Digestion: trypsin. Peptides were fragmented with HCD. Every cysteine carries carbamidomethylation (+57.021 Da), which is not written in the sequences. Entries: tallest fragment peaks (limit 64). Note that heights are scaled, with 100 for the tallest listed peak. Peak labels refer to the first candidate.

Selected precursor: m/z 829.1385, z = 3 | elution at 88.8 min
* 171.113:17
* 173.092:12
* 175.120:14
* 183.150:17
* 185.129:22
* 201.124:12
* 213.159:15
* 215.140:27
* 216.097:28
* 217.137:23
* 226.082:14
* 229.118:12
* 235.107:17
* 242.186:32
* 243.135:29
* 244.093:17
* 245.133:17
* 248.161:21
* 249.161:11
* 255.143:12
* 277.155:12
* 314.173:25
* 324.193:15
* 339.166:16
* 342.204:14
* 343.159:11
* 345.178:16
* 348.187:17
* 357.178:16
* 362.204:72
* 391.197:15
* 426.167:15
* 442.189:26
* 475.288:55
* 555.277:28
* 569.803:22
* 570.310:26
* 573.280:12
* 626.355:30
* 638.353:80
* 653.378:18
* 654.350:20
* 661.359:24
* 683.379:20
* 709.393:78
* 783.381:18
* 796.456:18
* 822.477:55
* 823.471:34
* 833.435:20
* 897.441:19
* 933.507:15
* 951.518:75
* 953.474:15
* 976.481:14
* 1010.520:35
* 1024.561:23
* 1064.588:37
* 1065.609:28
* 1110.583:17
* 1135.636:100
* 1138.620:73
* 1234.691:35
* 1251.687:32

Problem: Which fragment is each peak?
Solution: 1135.636 -> y10, 638.353 -> y5, 709.393 -> y6, 951.518 -> y8, 1138.620 -> b10, 362.204 -> y3, 475.288 -> y4, 822.477 -> y7, 1064.588 -> y9, 1234.691 -> y11, 823.471 -> precursor-17(3+), 1251.687 -> b11, 242.186 -> b2, 626.355 -> b11(2+), 243.135 -> int(EL), 555.277 -> int(PTNEL), 216.097 -> int(TN), 215.140 -> int(EL-28), 314.173 -> int(AIE), 1024.561 -> b9, 185.129 -> int(AI), 569.803 -> b10(2+), 248.161 -> y2, 683.379 -> b6, 654.350 -> int(PTNELV), 796.456 -> b7, 235.107 -> int(AY), 244.093 -> int(NE), 171.113 -> int(VA), 357.178 -> int(NEL), 345.178 -> y3-17, 339.166 -> int(NEL-18), 213.159 -> int(LV), 324.193 -> int(ELV-18), 933.507 -> y8-18, 391.197 -> int(YIN), 226.082 -> int(NE-18), 342.204 -> int(ELV), 277.155 -> int(YI), 173.092 -> y3-17(2+), 201.124 -> int(VE-28), 229.118 -> int(VE), 249.161 -> int(YI-28), 343.159 -> int(VEN)

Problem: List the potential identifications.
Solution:
  LKPTNELVENLVAIELAYINTK: very strong

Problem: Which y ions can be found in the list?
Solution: y2, y3, y4, y5, y6, y7, y8, y9, y10 and y11.

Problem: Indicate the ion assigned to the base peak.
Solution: That's y10 at m/z 1135.636, in other words the last 10 residues (AIELAYINTK), charge 1+.

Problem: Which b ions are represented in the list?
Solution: b2, b6, b7, b9, b10 and b11.

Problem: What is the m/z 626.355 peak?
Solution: The ion b11(2+) accounts for m/z 626.355: the first 11 residues (LKPTNELVENL), charge 2+.